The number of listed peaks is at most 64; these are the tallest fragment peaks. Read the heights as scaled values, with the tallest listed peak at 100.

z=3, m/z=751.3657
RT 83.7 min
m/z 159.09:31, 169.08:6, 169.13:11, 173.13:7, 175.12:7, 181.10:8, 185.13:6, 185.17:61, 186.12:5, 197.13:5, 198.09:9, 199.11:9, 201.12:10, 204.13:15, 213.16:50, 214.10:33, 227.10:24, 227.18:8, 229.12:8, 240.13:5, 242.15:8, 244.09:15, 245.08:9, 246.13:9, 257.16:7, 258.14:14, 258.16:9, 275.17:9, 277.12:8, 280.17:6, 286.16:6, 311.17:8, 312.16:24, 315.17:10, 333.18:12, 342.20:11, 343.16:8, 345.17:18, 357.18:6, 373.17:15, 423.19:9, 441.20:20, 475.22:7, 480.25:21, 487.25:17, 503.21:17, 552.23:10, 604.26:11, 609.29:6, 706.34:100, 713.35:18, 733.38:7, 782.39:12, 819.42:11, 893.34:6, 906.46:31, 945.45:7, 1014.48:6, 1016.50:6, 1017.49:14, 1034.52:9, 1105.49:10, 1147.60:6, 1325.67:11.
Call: LVEPVDEYC(+57.02)IQSLPEFEGK 99%
Modified residues: carbamidomethylation on C9; Elemental formula: C101H154N22O34S; Bond coverage: 13 of 18; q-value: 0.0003; Precursor neutral mass: 2251.075 Da; Peptide ends: one end was not made by the enzyme
What each peak is: 169.13 int(PV-28), 173.13 int(SL-28), 185.17 a2, 186.12 y2-18, 197.13 int(PV), 199.11 int(EP-28), 201.12 int(SL), 204.13 y2, 213.16 b2, 227.10 int(EP), 229.12 int(VE), 242.15 int(IQ), 245.08 int(DE), 277.12 int(EF), 312.16 int(PVD), 315.17 y3-18, 333.18 y3, 342.20 b3, 441.20 int(EPVD), 480.25 y4, 503.21 int(PEFE), 604.26 int(PVDEY), 609.29 y5, 706.34 y6, 782.39 b7, 819.42 y7, 906.46 y8, 945.45 b8, 1016.50 y9-18, 1017.49 y9-17, 1034.52 y9, 1105.49 b9, 1147.60 y10

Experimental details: Cleaved with trypsin. What were the spectra measured on? Q Exactive.